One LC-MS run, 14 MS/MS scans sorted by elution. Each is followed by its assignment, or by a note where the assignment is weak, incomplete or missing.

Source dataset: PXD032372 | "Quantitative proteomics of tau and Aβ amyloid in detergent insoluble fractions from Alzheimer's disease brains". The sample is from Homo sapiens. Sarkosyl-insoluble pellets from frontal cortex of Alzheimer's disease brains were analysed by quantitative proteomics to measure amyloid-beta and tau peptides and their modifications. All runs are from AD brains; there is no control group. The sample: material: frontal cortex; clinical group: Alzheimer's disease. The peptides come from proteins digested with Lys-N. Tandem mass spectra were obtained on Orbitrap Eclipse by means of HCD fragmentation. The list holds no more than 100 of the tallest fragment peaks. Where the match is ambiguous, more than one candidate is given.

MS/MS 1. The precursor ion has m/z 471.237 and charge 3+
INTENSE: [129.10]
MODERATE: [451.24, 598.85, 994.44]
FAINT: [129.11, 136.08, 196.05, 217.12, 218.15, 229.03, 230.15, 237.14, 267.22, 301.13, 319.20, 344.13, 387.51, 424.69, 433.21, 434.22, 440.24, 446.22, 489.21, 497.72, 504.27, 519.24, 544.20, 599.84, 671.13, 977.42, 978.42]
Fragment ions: b4 = 451.24, b9 = 994.44, b9^2 = 497.72, b4-H2O^2 = 217.12, b4-NH3 = 434.22, b9-NH3^2 = 489.21, b8^2 = 433.21, y2 = 218.15, y3 = 319.20, int(PMD) = 344.13, b9-NH3 = 977.42, b8-NH3^2 = 424.69
Top candidate: KANHPMDAEVTKA
How sure: probable, 90%
Close rivals: n/a
Bonds covered: 5 of 12
Protein match: AP-2 complex subunit alpha-1 (AP2A1, O95782)
Species: Homo sapiens

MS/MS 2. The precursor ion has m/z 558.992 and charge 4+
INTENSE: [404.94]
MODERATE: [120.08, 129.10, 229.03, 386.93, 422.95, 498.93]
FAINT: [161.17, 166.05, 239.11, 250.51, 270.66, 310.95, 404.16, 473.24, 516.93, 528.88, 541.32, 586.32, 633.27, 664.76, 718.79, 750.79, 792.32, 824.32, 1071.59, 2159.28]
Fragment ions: imm(F) = 120.08, y13^2 = 824.32, y12^2 = 750.79, b4 = 473.24, y10^2 = 664.76, y1 = 166.05, y13-CH4SO^2 = 792.32, y12-CH4SO^2 = 718.79, y2-CH4SO = 239.11, b5 = 586.32, y3 = 404.16
Top candidate: KEQSIFGDHRDEEEETHM[Oxidation]
How sure: probable, 90%
Close rivals: n/a
Bonds covered: 6 of 17
Protein match: Drebrin (DBN1, Q16643)
Species: Homo sapiens

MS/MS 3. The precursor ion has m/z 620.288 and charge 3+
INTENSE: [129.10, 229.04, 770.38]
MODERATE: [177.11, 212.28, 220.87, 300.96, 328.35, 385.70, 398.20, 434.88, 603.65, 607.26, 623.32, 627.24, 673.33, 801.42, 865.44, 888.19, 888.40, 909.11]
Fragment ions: b2^2 = 129.10, y6 = 770.38, y6^2 = 385.70, y5 = 673.33, y3 = 398.20, b9 = 888.40, int(PFQHL) = 623.32
Top candidate: KKDEESGGGSNPFQHLE
How sure: probable, 90%
Close rivals: n/a
Bonds covered: 5 of 16
Protein match: Coatomer subunit gamma-1 (COPG1, Q9Y678)
Species: Homo sapiens

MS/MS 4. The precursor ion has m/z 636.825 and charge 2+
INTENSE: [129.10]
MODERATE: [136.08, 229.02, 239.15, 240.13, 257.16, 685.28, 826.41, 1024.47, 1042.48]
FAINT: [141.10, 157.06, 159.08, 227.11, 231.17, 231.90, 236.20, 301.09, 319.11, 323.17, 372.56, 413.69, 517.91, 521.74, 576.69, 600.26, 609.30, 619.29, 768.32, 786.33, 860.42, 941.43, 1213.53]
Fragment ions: b10-H2O = 1024.47, b10 = 1042.48, b2 = 257.16, b2-NH3 = 240.13, b2-H2O = 239.15, b8 = 826.41, b10^2 = 521.74, b9 = 941.43, y2 = 231.17
Top candidate: KQPGNETADTVL
How sure: probable, 90%
Close rivals: n/a
Bonds covered: 4 of 11
Protein match: Prefoldin subunit 3 (VBP1, P61758)
Species: Homo sapiens

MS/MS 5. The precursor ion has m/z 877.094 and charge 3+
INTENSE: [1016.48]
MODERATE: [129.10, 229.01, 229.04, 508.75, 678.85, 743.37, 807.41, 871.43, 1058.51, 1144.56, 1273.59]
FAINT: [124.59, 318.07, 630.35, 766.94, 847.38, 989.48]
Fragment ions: y9 = 1016.48, b14^2 = 807.41, y9^2 = 508.75, parent-NH3^3 = 871.43, y10 = 1144.56, b12^2 = 678.85, y11 = 1273.59, b13^2 = 743.37, y6 = 630.35
Top candidate: KEEKEAEEKAALEQPC[Carbamidomethyl]EGSLTRP
How sure: uncertain, 60%
Close rivals: another sequence or form [uncertain, 40%]

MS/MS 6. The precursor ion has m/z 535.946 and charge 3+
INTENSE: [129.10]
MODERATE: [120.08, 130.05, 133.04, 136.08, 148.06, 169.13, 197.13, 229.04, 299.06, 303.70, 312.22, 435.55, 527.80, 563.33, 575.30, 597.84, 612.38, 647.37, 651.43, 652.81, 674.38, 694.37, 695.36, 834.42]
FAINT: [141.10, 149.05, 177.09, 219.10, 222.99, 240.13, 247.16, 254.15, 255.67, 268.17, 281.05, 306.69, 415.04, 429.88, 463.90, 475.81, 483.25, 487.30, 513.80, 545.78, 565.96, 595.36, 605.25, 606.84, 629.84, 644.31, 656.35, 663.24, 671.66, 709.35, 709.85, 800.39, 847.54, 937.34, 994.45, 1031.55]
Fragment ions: b10^2 = 652.81, y6 = 674.38, y7 = 834.42, b5 = 612.38, imm(C(cam)) = 133.04, b10-NH3^2 = 644.31, b11^2 M+1 = 709.85, b5^2 = 306.69, b2-NH3 = 268.17, b11^2 = 709.35, b5-NH3 = 595.36, y8 = 994.45
Top candidate: KRLVDC[Carbamidomethyl]C[Carbamidomethyl]SERLLG
How sure: probable, 90%
Close rivals: n/a
Bonds covered: 5 of 12
Protein match: MAP kinase-activating death domain protein (MADD, Q8WXG6)
Species: Homo sapiens

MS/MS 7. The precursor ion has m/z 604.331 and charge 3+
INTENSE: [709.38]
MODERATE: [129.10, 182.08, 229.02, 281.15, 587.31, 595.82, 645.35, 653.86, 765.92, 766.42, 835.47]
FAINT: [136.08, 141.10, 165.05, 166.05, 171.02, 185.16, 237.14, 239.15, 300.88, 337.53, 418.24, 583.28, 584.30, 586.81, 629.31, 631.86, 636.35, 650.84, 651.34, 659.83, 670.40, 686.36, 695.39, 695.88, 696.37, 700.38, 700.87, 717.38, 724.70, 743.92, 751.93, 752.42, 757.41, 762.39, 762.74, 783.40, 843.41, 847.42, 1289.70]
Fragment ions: b14^2 = 709.38, b13^2 = 645.35, b12^2 = 595.82, b15^2 M+1 = 766.42, b15^2 = 765.92, y1 = 182.08, b7 = 835.47, b12-NH3^2 = 587.31, y2 = 281.15, imm(Y) = 136.08, b13-H2O^2 = 636.35, b12-H2O^2 = 586.81, b14-NH3^2 = 700.87, b15-NH3^2 = 757.41, b13 = 1289.70, b14-H2O^2 = 700.38, b7^2 = 418.24
Top candidate: KDNIKHVPGGGSVQIVY
How sure: probable, 90%
Close rivals: n/a
Bonds covered: 6 of 16
Protein match: Microtubule-associated protein tau (MAPT, P10636)
Species: Homo sapiens

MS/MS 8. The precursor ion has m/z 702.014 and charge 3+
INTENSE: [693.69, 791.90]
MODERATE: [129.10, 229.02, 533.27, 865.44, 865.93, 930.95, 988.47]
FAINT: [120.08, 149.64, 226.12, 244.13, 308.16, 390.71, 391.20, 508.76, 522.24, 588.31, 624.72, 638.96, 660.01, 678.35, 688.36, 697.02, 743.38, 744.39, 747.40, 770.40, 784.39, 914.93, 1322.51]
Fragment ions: y15^2 = 791.90, y18^2 = 988.47, y16^2 = 865.44, y17^2 = 930.95, y14^2 = 743.38, b4 = 522.24, b2-H2O = 226.12, b2 = 244.13, y6 = 588.31, imm(F) = 120.08
Top candidate: KDMFPGPYPRTPEERAAAA
How sure: probable, 90%
Close rivals: n/a
Bonds covered: 6 of 18
Protein match: NADH dehydrogenase [ubiquinone] 1 beta subcomplex subunit 8, mitochondrial (NDUFB8, O95169)
Species: Homo sapiens

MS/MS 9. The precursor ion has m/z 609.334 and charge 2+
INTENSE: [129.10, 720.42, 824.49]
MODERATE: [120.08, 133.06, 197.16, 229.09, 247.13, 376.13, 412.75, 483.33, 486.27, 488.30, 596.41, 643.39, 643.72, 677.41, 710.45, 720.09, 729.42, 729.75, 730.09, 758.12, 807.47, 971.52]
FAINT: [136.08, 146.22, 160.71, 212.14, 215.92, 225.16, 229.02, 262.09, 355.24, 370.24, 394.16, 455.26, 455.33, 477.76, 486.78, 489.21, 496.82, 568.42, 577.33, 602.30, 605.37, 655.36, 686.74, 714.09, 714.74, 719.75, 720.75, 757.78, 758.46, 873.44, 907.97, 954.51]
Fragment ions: b7 = 824.49, b5 = 596.41, b8 = 971.52, b7-NH3 = 807.47, b7^2 = 412.75, b8^2 = 486.27, b4 = 483.33, b6 = 710.45, y2 = 247.13, int(NNM[Oxidation]) = 376.13, b3 = 370.24, b8-NH3^2 = 477.76, parent-CH4SO^2 = 577.33, b8-NH3 = 954.51, int(INNM[Oxidation]) = 489.21, int(LINN) = 455.26, y3 = 394.16, a4 = 455.33, a5 = 568.42, b2-NH3 = 225.16
Top candidate: KIQLINNM[Oxidation]LD
How sure: secure, 99%
Close rivals: n/a
Bonds covered: 6 of 9
Protein match: Phosphoglycerate kinase 1 (PGK1, P00558)
Species: Homo sapiens

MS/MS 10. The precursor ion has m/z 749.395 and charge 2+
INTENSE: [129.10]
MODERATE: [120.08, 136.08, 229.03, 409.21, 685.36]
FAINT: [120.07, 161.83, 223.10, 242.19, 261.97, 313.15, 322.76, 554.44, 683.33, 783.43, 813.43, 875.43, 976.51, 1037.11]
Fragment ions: imm(F) = 120.08, imm(Y) = 136.08, y3 = 409.21, y5 = 685.36, b7 = 813.43, b8 = 976.51
Top candidate: KVVEDIEYLKFD
How sure: probable, 90%
Close rivals: n/a
Bonds covered: 3 of 11
Protein match: NADH dehydrogenase [ubiquinone] 1 alpha subcomplex subunit 10, mitochondrial (NDUFA10, O95299)
Species: Homo sapiens

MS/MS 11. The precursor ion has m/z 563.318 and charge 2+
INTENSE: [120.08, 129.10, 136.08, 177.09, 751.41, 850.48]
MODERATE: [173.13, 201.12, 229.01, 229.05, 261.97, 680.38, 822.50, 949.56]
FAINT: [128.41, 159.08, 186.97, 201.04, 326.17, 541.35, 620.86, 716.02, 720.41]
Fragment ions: y2 = 177.09, b8 = 850.48, b7 = 751.41, imm(F) = 120.08, imm(Y) = 136.08, int(VT) = 201.12, b9 = 949.56, int(VT-CO) = 173.13, b6 = 680.38, y2-H2O = 159.08
Top candidate: KALGYFAVVTG
How sure: probable, 90%
Close rivals: n/a
Bonds covered: 4 of 10
Protein match: Dynamin-like GTPase OPA1, mitochondrial (OPA1, O60313)
Species: Homo sapiens

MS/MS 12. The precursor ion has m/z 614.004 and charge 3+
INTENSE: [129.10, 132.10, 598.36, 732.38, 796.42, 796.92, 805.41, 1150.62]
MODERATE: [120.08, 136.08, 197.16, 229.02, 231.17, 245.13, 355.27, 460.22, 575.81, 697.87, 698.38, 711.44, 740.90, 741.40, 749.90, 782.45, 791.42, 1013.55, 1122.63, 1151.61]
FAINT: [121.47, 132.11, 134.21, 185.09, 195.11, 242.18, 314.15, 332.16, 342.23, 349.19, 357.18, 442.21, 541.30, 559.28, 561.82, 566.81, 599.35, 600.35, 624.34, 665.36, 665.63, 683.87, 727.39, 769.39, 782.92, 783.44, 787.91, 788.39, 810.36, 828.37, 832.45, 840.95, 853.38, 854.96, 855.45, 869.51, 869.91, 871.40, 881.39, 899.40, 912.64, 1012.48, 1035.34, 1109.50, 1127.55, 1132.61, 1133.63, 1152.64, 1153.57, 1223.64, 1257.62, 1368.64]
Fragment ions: y1 = 132.10, b14-H2O^2 = 732.38, b15-NH3^2 = 796.92, b15^2 = 805.41, b11 = 1150.62, b15-H2O^2 = 796.42, b5 = 598.36, b14^2 = 741.40, b13^2 M+1 = 698.38, b13^2 = 697.87, b6 = 711.44, y2 = 231.17, b11^2 = 575.81, imm(F) = 120.08, int(PFSQ) = 460.22, a11 = 1122.63, b3 = 355.27, int(PF) = 245.13, b10 = 1013.55, b11-H2O^2 = 566.81, int(PFS-H2O) = 314.15, b16^2 = 854.96, int(PFS) = 332.16, b12^2 = 624.34, int(LQD) = 357.18, int(PFSQV) = 559.28, b2 = 242.18, b8 = 869.51, b11-H2O = 1132.61
Top candidate: KILQDIASGSHPFSQVL
How sure: secure, 99%
Close rivals: n/a
Bonds covered: 12 of 16
Protein match: NADH-ubiquinone oxidoreductase 75 kDa subunit, mitochondrial (NDUFS1, P28331)
Species: Homo sapiens

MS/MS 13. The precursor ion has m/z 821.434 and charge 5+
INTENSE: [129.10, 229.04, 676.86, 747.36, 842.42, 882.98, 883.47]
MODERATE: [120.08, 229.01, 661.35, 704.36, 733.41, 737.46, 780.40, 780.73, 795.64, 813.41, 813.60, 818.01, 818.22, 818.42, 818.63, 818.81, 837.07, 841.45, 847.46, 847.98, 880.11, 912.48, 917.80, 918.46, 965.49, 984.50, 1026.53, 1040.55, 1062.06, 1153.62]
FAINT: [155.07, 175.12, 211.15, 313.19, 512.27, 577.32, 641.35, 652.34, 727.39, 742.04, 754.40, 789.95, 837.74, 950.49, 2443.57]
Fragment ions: b22^3 = 842.42, b19^3 = 747.36, y16^2 = 882.98, y12^2 = 676.86, b18^3 = 704.36, y8 = 912.48, y9 = 1040.55, y7 = 841.45, y15^2 = 847.46, y13^2 = 733.41, imm(F) = 120.08, b23^3 = 880.11, b16-NH3^2 = 918.46, b20^3 = 780.40, parent^4 = 1026.53, b17^3 = 661.35, y10 = 1153.62, parent-NH3^5 = 818.01, b24^3 = 917.80, y11^2 = 641.35, y14^2 = 789.95, y10^2 = 577.32, int(LAQ) = 313.19, y1 = 175.12, y9-NH3^2 = 512.27, b2-NH3 = 211.15
Top candidate: KVQSLQDEVAFLRSNHEEEVADLLAQIQASHITVER
How sure: probable, 90%
Close rivals: n/a
Bonds covered: 14 of 35
Protein match: Neurofilament medium polypeptide (NEFM, P07197)
Species: Homo sapiens

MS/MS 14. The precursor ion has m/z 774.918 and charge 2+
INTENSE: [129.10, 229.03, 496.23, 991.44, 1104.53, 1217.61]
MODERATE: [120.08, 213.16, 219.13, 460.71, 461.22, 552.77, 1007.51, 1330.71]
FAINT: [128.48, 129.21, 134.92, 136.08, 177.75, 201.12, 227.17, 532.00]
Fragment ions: b9 = 991.44, b10 = 1104.53, b9^2 = 496.23, b11 = 1217.61, imm(F) = 120.08, b8^2 = 460.71, b10^2 = 552.77, y2 = 219.13, b12 = 1330.71, int(LV) = 213.16, int(LL) = 227.17, y2-H2O = 201.12
Top candidate: KNDSEQFAALLLVT
How sure: probable, 90%
Close rivals: n/a
Bonds covered: 5 of 13
Protein match: Neurochondrin (NCDN, Q9UBB6)
Species: Homo sapiens